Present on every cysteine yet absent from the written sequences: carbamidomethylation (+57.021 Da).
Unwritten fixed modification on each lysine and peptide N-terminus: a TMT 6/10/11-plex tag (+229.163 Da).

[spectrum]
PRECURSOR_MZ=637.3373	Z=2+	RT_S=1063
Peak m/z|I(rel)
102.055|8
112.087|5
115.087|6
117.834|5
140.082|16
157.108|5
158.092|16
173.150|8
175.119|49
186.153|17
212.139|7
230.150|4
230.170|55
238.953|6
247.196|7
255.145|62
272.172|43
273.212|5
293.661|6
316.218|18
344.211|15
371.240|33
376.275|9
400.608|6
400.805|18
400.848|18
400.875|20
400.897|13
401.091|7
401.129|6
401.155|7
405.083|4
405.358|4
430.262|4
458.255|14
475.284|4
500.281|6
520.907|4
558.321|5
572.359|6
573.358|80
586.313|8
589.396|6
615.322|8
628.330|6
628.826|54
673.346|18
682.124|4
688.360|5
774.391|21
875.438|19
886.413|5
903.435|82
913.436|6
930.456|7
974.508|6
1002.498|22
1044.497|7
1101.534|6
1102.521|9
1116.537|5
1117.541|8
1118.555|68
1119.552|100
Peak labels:
y1 +R	175.119
y2 +P	272.172
y3 +V	371.240
y4 +E	500.281
y6 +ST	688.360
y8 +NQ	930.456
b1 +N	344.211
b2 +N	458.255
b3 +Q	586.313
b4 +S	673.346
b5 +T	774.391
b6 +E	903.435
b7 +V	1002.498
y1-H2O	157.108
y1-NH3	158.092
y2-NH3	255.145
y8-NH3	913.436
b6-NH3	886.413
a1	316.218
a2	430.262
a3	558.321
a6	875.438
a7	974.508
precursor-H2O++	628.330
precursor-NH3++	628.826
immonium E	102.055
immonium R-NH3	112.087
cleaved tag	230.170
Best hit: NNQSTEVPR (prob. 0.99)
Mass error: -1.9 ppm | Matched intensity: 54% | Backbone bonds with an ion: 8 of 8 | Observed mass: 1272.660 Da

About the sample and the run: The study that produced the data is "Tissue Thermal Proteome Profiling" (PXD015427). Organism: Rattus norvegicus. For digestion, trypsin was used. Which instrument and fragmentation? Q Exactive and HCD.